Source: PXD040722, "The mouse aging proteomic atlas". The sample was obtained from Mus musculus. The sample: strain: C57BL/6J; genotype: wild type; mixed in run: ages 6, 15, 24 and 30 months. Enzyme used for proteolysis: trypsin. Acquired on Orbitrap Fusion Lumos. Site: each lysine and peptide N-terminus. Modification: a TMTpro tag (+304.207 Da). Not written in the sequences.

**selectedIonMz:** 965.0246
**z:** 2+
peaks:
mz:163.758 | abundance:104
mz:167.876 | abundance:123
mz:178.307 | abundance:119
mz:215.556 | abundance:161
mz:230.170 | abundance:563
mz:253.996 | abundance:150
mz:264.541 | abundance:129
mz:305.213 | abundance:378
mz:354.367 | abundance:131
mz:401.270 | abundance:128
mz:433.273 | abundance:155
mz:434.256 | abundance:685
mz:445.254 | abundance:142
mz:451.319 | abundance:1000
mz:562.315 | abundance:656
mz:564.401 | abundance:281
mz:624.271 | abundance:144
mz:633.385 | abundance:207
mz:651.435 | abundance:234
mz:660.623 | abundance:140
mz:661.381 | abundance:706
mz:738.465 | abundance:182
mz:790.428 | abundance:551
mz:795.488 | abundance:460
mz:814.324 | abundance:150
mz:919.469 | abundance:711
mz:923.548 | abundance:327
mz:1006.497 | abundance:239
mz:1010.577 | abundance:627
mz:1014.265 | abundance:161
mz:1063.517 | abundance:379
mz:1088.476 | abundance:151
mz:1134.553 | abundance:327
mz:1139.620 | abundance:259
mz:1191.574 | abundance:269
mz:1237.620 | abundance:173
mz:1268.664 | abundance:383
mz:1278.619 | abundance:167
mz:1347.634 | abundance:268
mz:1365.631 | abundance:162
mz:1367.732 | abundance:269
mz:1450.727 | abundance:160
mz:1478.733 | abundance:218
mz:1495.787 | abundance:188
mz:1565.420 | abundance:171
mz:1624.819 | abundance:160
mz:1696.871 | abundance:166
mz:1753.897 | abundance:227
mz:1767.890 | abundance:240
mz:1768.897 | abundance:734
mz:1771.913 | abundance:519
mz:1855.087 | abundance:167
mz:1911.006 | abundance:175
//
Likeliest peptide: EQVEESGAGSSLK - high
Calculated mass: 1928.0348 Da; Precursor mass error: -0.1 ppm; Taxon: Mus musculus; Observed mass: 1928.035 Da
Peaks accounted for: y1+ = 451.319, b5+ = 919.469, b3+ = 661.381, b1+ = 434.256, b2+ = 562.315, y8+ = 1010.577, b4+ = 790.428, y5+ = 795.488, y10+ = 1268.664, b7+ = 1063.517, intact tag = 305.213, b8+ = 1134.553, y7+ = 923.548, y2+ = 564.401, y11+ = 1367.732, b9+ = 1191.574, b11-H2O+ = 1347.634, y9+ = 1139.620, b6+ = 1006.497, y3+ = 651.435, b12+ = 1478.733, a3+ = 633.385, y12+ = 1495.787, y4+ = 738.465, b10+ = 1278.619, b11+ = 1365.631, a12+ = 1450.727